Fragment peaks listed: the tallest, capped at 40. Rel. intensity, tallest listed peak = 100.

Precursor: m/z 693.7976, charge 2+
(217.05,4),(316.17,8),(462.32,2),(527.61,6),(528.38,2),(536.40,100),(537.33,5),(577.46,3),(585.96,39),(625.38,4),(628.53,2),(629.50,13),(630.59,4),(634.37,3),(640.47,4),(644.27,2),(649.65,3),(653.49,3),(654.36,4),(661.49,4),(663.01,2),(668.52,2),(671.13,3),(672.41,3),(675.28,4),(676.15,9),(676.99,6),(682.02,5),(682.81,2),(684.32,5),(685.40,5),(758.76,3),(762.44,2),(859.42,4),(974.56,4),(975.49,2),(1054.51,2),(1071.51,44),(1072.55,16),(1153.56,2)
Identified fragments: 536.40 -> y9++; 1071.51 -> y9; 585.96 -> y10++; 1072.55 -> y9 isotope; 316.17 -> b3; 217.05 -> b2; 974.56 -> y8; 859.42 -> y7; 625.38 -> y5; 1054.51 -> y9-NH3; 462.32 -> y4; 762.44 -> b7; 975.49 -> y8 isotope
Possible sequences:
#1 SEVPDSM[Oxidation]YNNSK [0.99]
Modifications: oxidation on M7; Monoisotopic mass: 1385.5769 Da; Precursor error: +2.7 ppm; Share of listed intensity explained: 68%; Cleavages seen: 6 of 11; Precursor neutral mass: 1385.581 Da

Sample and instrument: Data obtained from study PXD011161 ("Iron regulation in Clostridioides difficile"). The origin of the sample is Clostridioides difficile 050-P50-2011. Sample conditions: material: cells (cytoplasmic proteome); genotype: wild type; treatment: high iron; dose: 15 µM iron; time: exponential growth phase; medium: Clostridium difficile minimal medium (CDMM). Enzyme: trypsin. Instrument: LTQ Orbitrap Elite, CID. Fragment masses are of low resolution, good to about 0.5 m/z.